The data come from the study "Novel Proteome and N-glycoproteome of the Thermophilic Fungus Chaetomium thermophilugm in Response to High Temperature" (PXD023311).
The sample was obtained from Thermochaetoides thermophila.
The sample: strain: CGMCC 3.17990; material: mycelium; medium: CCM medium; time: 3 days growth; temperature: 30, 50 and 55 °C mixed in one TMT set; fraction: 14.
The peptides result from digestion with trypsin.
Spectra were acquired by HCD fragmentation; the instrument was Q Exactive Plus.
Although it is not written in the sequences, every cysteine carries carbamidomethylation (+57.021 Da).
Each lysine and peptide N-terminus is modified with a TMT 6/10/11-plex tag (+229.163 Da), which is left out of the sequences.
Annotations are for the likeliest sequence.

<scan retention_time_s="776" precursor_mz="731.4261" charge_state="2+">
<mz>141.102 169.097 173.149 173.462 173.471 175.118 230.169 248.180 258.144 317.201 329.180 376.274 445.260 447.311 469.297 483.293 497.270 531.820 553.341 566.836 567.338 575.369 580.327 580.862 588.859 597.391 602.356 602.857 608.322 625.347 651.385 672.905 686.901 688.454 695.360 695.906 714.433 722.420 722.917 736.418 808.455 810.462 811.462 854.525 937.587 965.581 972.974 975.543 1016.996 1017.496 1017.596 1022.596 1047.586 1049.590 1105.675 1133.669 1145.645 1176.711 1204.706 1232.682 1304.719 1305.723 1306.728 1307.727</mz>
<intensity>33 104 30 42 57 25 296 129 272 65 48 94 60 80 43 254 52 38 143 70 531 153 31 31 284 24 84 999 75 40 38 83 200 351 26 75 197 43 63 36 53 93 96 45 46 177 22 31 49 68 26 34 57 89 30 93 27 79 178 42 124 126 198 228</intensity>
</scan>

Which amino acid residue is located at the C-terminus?
Alanine, symbol A.

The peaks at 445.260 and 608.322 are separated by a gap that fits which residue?
A gap of 163.062 fits tyrosine (Y), residue mass 163.063.

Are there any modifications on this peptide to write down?
Negative.

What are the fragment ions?
internal PA-CO = 141.10, internal PA = 169.10, cleaved tag = 230.17, y3 = 258.14, b1 = 317.20, y4 = 329.18, b2 = 445.26, y6 = 497.27, b5++ = 531.82, b6++ = 567.34, a3 = 580.33, internal KPAA = 597.39, b7++ = 602.86, b3 = 608.32, b8++ = 651.39, b9++ = 686.90, parent-H2O++ = 722.42, parent-NH3++ = 722.92, y7 = 854.53, a4 = 937.59, b4 = 965.58, y8 = 1017.60, a6 = 1105.68, b6 = 1133.67, y9 = 1145.65, a7 = 1176.71, b7 = 1204.71

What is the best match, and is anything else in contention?
SQYKPAAPAA
Estimated confidence: 99%

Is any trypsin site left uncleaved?
It has none.

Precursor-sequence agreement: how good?
m/z (calc) = 731.4269; error = -1.1 ppm.